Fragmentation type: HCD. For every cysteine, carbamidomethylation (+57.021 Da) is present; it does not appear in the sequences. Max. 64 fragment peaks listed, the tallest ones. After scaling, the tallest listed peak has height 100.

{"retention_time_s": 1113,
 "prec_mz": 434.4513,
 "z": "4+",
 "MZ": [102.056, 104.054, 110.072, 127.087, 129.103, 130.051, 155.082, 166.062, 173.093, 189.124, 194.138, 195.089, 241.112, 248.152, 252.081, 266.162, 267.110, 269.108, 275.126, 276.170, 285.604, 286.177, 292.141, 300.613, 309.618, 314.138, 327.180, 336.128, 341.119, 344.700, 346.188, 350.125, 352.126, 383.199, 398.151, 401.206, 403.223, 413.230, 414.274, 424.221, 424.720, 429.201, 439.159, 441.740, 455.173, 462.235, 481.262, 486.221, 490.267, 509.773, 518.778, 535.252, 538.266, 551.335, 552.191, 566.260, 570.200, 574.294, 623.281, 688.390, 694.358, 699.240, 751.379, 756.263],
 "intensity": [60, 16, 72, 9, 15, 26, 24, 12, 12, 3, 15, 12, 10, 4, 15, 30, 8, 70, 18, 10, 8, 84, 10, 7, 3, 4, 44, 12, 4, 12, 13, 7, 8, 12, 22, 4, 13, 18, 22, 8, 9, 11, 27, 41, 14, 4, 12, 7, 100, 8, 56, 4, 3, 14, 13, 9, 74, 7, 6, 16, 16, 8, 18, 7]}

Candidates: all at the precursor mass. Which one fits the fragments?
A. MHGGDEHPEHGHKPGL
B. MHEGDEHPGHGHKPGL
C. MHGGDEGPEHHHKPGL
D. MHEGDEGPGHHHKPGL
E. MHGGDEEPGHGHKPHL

Answer: D
Number of matched b and y ions: 7 for A, 15 for B, 10 for C, 22 for D and 9 for E.

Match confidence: 0.99
Ions assigned:
ion	m/z
immonium E	102.056
immonium M	104.054
immonium H	110.072
internal GP-CO	127.087
internal GP	155.082
y2	189.124
internal GH	195.089
a2	241.112
internal HK	266.162
internal HE	267.110
b2	269.108
internal HH	275.126
y5^2	276.170
b5^2	285.604
y3	286.177
internal PGH	292.141
y9^3	327.180
b6-H2O^2	341.119
y6^2	344.700
y10^3	346.188
b6^2	350.125
b3	398.151
internal HHK	403.223
y7^2	413.230
y4	414.274
internal PGHH	429.201
internal HEGD	439.159
y8^2	441.740
b4	455.173
y9^2	490.267
y10^2	518.778
y15^3	535.252
y5	551.335
b5-H2O	552.191
internal PGHHH	566.260
b5	570.200
y11-H2O^2	574.294
y6	688.390
internal PGHHHK	694.358
b6	699.240
b7	756.263